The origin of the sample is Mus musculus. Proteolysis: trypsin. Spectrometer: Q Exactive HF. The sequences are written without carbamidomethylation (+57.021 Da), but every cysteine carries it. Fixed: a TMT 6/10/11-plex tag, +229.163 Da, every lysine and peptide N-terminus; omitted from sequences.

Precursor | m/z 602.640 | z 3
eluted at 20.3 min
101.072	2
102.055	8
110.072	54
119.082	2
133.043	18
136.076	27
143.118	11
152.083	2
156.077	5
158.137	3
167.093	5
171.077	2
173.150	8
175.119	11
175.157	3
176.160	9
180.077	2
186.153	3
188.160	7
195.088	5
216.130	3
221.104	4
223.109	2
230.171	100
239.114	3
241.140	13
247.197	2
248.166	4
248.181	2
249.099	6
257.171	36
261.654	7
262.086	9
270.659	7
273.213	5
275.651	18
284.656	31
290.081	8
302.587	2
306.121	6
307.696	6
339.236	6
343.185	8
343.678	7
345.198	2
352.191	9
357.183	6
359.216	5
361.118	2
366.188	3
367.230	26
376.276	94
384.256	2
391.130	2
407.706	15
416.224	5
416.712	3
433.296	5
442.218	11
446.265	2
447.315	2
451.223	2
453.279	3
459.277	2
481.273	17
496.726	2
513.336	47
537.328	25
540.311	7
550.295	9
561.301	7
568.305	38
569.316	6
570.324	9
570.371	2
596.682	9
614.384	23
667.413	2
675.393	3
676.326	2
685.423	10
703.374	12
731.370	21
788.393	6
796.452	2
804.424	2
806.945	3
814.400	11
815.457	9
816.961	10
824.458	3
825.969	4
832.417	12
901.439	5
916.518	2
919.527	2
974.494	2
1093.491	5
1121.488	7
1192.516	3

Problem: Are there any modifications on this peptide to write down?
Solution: No.

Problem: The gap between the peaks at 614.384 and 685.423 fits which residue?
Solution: The observed gap, 71.039, agrees with the residue mass of alanine (A), 71.037.

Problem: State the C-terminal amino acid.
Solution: It is lysine (K).

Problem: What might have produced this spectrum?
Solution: HNSYTCEATHK
Posterior probability: 0.99

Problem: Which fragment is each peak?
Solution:
230.171 whole tag
376.276 y1
110.072 imm(H)
513.336 y2
568.305 b3
257.171 y2²⁺
284.656 b3²⁺
136.076 imm(Y)
367.230 b1
614.384 y3
731.370 b4
275.651 b3-H2O²⁺
133.043 imm(C(cam))
481.273 b2
407.706 b5-H2O²⁺
241.140 b2²⁺
703.374 a4
832.417 b5
814.400 b5-H2O
685.423 y4
550.295 b3-H2O
262.086 internal-TC
102.055 imm(E)
290.081 internal-CE
540.311 a3
1121.488 b7
339.236 a1
357.183 b4-H2O²⁺
307.696 y3²⁺
1093.491 a7
221.104 internal-TH-H2O
239.114 internal-TH
416.712 b5²⁺
366.188 b4²⁺
453.279 a2
667.413 y4-H2O
361.118 internal-CEA
804.424 a5
496.726 b6²⁺
796.452 y5-H2O
391.130 internal-TCE
974.494 y6

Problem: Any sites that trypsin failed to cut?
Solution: No missed sites.